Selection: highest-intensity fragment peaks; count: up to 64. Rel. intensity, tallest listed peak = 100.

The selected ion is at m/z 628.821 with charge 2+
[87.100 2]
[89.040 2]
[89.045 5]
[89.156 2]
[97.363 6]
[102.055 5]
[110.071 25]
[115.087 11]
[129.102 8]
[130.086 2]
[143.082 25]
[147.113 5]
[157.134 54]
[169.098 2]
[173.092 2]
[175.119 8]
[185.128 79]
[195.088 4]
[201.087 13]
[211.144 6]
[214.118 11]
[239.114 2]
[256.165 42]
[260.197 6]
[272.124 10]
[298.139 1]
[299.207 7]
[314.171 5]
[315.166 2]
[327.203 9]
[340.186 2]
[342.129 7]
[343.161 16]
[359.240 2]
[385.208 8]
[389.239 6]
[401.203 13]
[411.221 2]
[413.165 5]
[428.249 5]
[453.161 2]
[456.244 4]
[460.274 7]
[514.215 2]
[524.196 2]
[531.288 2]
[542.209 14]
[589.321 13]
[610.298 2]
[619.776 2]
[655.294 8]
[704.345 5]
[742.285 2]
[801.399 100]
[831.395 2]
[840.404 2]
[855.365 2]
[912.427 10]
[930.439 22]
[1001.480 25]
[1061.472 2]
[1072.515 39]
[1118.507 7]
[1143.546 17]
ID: IAAAEPDEAELK (0.99)
Mods: none; Calculated monoisotopic mass: 1255.6296 Da; Share of listed intensity explained: 85%; Protein match: Parvulin-like PPIase (Pden_2598, A1B591); Protein positions: 108-119; Taxon: Paracoccus denitrificans; Measured neutral mass: 1255.627 Da
Annotated peaks:
[87.100 2] "?"
[89.040 2] "?"
[89.045 5] "?"
[89.156 2] "?"
[97.363 6] "?"
[102.055 5] "imm(E)"
[110.071 25] "?"
[115.087 11] "int. AA-CO"
[129.102 8] "y1-H2O"
[130.086 2] "y1-NH3"
[143.082 25] "int. AA"
[147.113 5] "y1"
[157.134 54] "a2"
[169.098 2] "?"
[173.092 2] "int. AE-CO"
[175.119 8] "?"
[185.128 79] "b2"
[195.088 4] "?"
[201.087 13] "int. AE"
[211.144 6] "?"
[214.118 11] "int. AAA"
[239.114 2] "?"
[256.165 42] "b3"
[260.197 6] "y2"
[272.124 10] "int. AAE"
[298.139 1] "int. AEP"
[299.207 7] "a4"
[314.171 5] "int. AEL"
[315.166 2] "?"
[327.203 9] "b4"
[340.186 2] "?"
[342.129 7] "int. EPD"
[343.161 16] "int. AAAE"
[359.240 2] "?"
[385.208 8] "?"
[389.239 6] "y3"
[401.203 13] "y7 2+"
[411.221 2] "?"
[413.165 5] "int. AEPD"
[428.249 5] "a5"
[453.161 2] "?"
[456.244 4] "b5"
[460.274 7] "y4"
[514.215 2] "?"
[524.196 2] "?"
[531.288 2] "?"
[542.209 14] "int. PDEAE"
[589.321 13] "y5"
[610.298 2] "?"
[619.776 2] "?"
[655.294 8] "int. PDEAEL"
[704.345 5] "y6"
[742.285 2] "?"
[801.399 100] "y7"
[831.395 2] "?"
[840.404 2] "?"
[855.365 2] "?"
[912.427 10] "y8-H2O"
[930.439 22] "y8"
[1001.480 25] "y9"
[1061.472 2] "?"
[1072.515 39] "y10"
[1118.507 7] "?"
[1143.546 17] "y11"

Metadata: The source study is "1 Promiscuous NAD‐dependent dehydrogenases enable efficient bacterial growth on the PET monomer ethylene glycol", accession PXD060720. Sample organism: Paracoccus denitrificans SD1. Recorded for this sample: material: cells. Peptides were generated by digestion with trypsin. For these measurements the instrument was Orbitrap Exploris 480 and fragmentation was done by HCD.